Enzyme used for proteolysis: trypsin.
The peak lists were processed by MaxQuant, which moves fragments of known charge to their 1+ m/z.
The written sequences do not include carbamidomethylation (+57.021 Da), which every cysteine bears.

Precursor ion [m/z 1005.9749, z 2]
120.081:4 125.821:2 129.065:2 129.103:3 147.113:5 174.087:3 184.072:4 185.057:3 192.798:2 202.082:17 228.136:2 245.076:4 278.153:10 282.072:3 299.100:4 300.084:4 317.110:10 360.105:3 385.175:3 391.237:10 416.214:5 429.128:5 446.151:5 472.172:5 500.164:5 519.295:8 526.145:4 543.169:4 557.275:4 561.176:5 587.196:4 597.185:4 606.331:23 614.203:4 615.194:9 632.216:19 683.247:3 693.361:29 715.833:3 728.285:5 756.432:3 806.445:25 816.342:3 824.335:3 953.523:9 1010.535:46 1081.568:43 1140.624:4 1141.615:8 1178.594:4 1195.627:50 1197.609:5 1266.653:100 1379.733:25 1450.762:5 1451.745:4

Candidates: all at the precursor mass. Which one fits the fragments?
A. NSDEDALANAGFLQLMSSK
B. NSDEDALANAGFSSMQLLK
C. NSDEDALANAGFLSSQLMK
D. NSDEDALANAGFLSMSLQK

Selected: C, NSDEDALANAGFLSSQLMK. Compare the matched b and y ions: 16 for A, 15 for B, 20 for C and 17 for D.

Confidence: confident
Fragment ions:
- y1, 147.113
- y2, 278.153
- y3, 391.237
- y4, 519.295
- y5, 606.331
- y6, 693.361
- y7, 806.445
- y8, 953.523
- y9, 1010.535
- y10, 1081.568
- y11, 1195.627
- y12, 1266.653
- y13, 1379.733
- y14, 1450.762
- b2, 202.082
- b3, 317.110
- b4, 446.151
- b5, 561.176
- b6, 632.216
- b8, 816.342
- y1-H2O, 129.103
- y11-NH3, 1178.594
- b2-H2O, 184.072
- b2-NH3, 185.057
- b3-H2O, 299.100
- b3-NH3, 300.084
- b4-NH3, 429.128
- b5-H2O, 543.169
- b6-H2O, 614.203
- b6-NH3, 615.194
- a2, 174.087
- int. AG, 129.065
- int. DE, 245.076
- int. DED, 360.105
- int. LSSQ, 416.214
- immonium F, 120.081